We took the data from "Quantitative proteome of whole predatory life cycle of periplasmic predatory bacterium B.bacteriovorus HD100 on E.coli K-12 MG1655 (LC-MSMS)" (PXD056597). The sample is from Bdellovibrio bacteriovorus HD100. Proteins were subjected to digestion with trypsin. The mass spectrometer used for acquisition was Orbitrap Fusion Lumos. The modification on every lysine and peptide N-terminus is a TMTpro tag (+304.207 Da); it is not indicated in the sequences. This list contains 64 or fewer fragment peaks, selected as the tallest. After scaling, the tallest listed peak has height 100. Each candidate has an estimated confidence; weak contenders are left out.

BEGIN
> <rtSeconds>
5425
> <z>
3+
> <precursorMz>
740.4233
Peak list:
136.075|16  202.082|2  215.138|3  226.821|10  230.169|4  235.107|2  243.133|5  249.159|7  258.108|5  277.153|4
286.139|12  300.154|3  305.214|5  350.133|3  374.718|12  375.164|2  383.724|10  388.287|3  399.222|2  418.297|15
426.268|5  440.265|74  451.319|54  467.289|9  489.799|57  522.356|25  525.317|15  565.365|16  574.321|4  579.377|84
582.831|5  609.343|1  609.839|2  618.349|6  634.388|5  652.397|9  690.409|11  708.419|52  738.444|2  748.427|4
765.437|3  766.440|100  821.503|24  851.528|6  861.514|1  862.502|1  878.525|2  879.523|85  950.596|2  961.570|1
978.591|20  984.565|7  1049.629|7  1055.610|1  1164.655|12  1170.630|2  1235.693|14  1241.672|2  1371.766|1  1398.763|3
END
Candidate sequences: {"LFSNLVADAYLEGAK": 0.99}
Modified residues: only the fixed ones | Formula: C90[13C]14H165N19[15N]4O29 | Calculated mass: 2218.2495 Da | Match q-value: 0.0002 | From protein: Small ribosomal subunit protein uS2 (rpsB, Q6MGY6) | Taxon: Bdellovibrio bacteriovorus | Observed mass: 2218.248 Da | Stretches of unproven order: none
Fragment matches: Imm-Y at 136.075 | internal SN at 202.082 | internal LE-CO at 215.138 | internal FS at 235.107 | internal LE at 243.133 | internal YL-CO at 249.159 | internal ADA at 258.108 | internal YL at 277.153 | internal VAD at 286.139 | internal LEG at 300.154 | whole tag at 305.214 | internal DAY at 350.133 | internal LVAD at 399.222 | b1 at 418.297 | y1 at 451.319 | y2 at 522.356 | b2 at 565.365 | y3 at 579.377 | b3-H2O at 634.388 | b3 at 652.397 | y4-H2O at 690.409 | y4 at 708.419 | a4 at 738.444 | b4-H2O at 748.427 | b4 at 766.440 | y5 at 821.503 | a5 at 851.528 | b5-H2O at 861.514 | b5-NH3 at 862.502 | b5 at 879.523 | a6 at 950.596 | b6-NH3 at 961.570 | b6 at 978.591 | y6 at 984.565 | b7 at 1049.629 | y7 at 1055.610 | b8 at 1164.655 | y8 at 1170.630 | b9 at 1235.693 | y9 at 1241.672 | b10 at 1398.763